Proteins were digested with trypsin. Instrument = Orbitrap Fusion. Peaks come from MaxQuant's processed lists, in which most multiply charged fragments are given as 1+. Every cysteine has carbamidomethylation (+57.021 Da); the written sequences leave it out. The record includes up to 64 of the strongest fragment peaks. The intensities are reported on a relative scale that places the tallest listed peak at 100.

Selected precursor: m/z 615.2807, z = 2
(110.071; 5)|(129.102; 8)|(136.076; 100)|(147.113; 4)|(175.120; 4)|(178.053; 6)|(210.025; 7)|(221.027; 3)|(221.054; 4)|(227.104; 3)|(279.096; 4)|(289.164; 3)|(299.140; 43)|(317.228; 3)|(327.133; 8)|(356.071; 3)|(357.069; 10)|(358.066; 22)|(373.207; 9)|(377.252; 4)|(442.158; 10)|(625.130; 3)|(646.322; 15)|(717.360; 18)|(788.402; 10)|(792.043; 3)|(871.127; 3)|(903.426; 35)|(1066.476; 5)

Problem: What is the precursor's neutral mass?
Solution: First m/z − 1.00728, then × 2: 1228.547 Da.

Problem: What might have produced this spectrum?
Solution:
* YYDAASNGVNR (confidence 99%)

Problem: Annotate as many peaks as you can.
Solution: imm(Y) at 136.076, y1 at 175.120, int YD at 279.096, y2 at 289.164, a2 at 299.140, b2 at 327.133, b3 at 442.158, y6 at 646.322, y7 at 717.360, y8 at 788.402, y9 at 903.426, y10 at 1066.476

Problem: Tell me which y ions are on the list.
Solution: y1, y2, y6, y7, y8, y9 and y10.

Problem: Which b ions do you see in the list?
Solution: b2 and b3.

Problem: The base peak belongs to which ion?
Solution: The peak at m/z 136.076 belongs to imm(Y), i.e. the immonium ion of tyrosine.

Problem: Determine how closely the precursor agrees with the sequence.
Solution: Referenced to the computed m/z of 615.2809, the error is -0.3 ppm.